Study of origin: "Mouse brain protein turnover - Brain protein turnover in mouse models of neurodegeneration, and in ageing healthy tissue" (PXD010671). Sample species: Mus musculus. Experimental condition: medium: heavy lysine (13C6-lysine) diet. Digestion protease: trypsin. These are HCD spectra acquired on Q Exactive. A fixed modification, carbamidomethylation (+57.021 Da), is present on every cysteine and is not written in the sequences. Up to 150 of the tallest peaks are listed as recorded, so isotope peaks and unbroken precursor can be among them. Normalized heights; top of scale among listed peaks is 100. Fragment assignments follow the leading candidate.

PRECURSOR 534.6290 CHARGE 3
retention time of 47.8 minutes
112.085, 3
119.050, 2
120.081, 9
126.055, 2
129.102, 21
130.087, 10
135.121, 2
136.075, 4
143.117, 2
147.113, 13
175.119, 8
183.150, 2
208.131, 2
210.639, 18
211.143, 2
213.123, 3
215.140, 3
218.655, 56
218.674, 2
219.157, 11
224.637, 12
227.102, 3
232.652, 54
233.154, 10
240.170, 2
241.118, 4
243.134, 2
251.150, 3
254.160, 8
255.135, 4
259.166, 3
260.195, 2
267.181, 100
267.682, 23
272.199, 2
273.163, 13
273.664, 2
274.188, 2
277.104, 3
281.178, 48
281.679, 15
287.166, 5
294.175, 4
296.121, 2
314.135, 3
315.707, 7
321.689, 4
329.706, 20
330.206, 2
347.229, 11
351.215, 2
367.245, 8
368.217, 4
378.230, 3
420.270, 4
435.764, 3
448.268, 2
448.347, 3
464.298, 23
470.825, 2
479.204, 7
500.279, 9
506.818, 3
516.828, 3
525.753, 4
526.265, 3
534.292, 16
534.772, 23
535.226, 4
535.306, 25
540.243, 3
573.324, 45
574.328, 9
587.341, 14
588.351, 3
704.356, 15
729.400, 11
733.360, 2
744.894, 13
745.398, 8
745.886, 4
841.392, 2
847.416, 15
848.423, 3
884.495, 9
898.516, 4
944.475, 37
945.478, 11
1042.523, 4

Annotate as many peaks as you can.
mz,ion
147.113,y1 +K
260.195,y2 +L
347.229,y3 +S
573.324,y5 +PE
287.166,y5++
704.356,y6 +M
847.416,y7 +E[Methyl]
944.475,y8 +P
744.894,y13++
211.143,b2 +LP
367.245,b3 +R
464.298,b4 +P
232.652,b4++
281.178,b5++ +P
329.706,b6++ +P
378.230,b7++ +P
898.516,b8 +E[Methyl]
129.102,y1-H2O
130.087,y1-NH3
175.119,b3-H2O++
183.150,a2
213.123,PE[Methyl]-CO internal
227.102,PE internal
241.118,PE[Methyl] internal
254.160,PR internal
296.121,PES-H2O internal
314.135,PES internal
351.215,PRP internal
448.268,PRPP internal
233.154,b4++ 13C
281.679,b5++ 13C
330.206,b6++ 13C
574.328,y5 13C
745.398,y13++ 13C
848.423,y7 13C
945.478,y8 13C

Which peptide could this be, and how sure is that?
LPRPPPPE[Methyl]MPESLK
Conf.: probable